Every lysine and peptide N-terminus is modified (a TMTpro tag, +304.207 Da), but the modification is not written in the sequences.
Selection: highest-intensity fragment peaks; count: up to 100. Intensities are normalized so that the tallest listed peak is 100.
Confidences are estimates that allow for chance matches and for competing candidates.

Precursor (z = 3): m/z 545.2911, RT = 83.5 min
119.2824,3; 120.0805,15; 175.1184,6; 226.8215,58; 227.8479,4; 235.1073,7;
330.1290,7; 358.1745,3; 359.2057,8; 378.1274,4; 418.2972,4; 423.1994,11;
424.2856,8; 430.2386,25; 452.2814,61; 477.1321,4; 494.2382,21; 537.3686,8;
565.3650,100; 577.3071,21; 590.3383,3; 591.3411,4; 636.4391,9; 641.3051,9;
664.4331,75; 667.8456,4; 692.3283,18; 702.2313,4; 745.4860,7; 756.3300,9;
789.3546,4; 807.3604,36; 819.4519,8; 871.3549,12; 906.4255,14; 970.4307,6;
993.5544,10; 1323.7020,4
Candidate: FLVVDDFATM(ox)R (0.90); FLVVDDFSTMR (0.10)
The evidence is split between these peptides.
Formula: C68[13C]7H117N15[15N]2O21S | Monoisotopic mass: 1632.8506 Da | Mass error: +0.5 ppm | Share of listed intensity explained: 77% | Cleavages seen: 9 of 10 | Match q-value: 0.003 | Observed mass: 1632.851 Da
Fragment matches (first sequence):
- 175.1184: y1 +R
- 423.1994: y3 +TM(ox)
- 494.2382: y4 +A
- 641.3051: y5 +F
- 756.3300: y6 +D
- 871.3549: y7 +D
- 970.4307: y8 +V
- 452.2814: b1 +F
- 565.3650: b2 +L
- 664.4331: b3 +V
- 993.5544: b6 +VDD
- 430.2386: y4-CH4SO
- 577.3071: y5-CH4SO
- 807.3604: y7-CH4SO
- 906.4255: y8-CH4SO
- 745.4860: b4-H2O
- 424.2856: a1
- 537.3686: a2
- 636.4391: a3
- 330.1290: internal-VDD
- 378.1274: internal-DDF
- 120.0805: imm(F)

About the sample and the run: Enzyme used for proteolysis: trypsin. MS/MS acquired on Orbitrap Fusion Lumos.